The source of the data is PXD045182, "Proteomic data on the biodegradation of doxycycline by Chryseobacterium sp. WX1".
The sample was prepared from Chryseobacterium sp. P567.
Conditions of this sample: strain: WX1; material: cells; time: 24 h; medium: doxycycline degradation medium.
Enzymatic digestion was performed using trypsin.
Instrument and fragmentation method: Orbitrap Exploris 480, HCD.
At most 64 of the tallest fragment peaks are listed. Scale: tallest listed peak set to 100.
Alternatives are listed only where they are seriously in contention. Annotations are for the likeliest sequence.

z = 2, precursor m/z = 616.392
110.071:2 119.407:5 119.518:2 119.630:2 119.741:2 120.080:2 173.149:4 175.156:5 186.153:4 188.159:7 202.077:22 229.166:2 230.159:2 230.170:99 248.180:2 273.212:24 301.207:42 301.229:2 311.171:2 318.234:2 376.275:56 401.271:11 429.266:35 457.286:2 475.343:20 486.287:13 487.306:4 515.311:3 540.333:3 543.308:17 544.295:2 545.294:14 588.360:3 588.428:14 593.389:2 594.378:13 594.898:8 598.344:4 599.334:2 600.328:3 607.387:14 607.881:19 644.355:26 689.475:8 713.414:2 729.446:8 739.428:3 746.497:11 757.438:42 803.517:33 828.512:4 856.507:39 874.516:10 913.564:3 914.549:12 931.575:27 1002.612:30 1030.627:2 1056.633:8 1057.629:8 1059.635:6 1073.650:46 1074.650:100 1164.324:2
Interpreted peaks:
376.275,y1
475.343,y2
588.428,y3
689.475,y4
746.497,y5
803.517,y6
931.575,y7
301.207,b1
429.266,b2
486.287,b3
543.308,b4
644.355,b5
757.438,b6
856.507,b7
913.564,y7-H2O
914.549,y7-NH3
457.286,y7-H2O^2
739.428,b6-H2O
273.212,a1
401.271,a2
515.311,a4
729.446,a6
828.512,a7
607.387,precursor-H2O^2
607.881,precursor-NH3^2
230.170,intact tag
Candidates: {"[+229.1629]-AQGGTLVK[+229.1629]": "99%"}
Mods: a TMT 6/10/11-plex tag on the N-terminus and a TMT 6/10/11-plex tag on K8
Elemental formula: C49[13C]8H100N12[15N]2O15
Explained intensity: 63%
Neutral mass: 1230.769 Da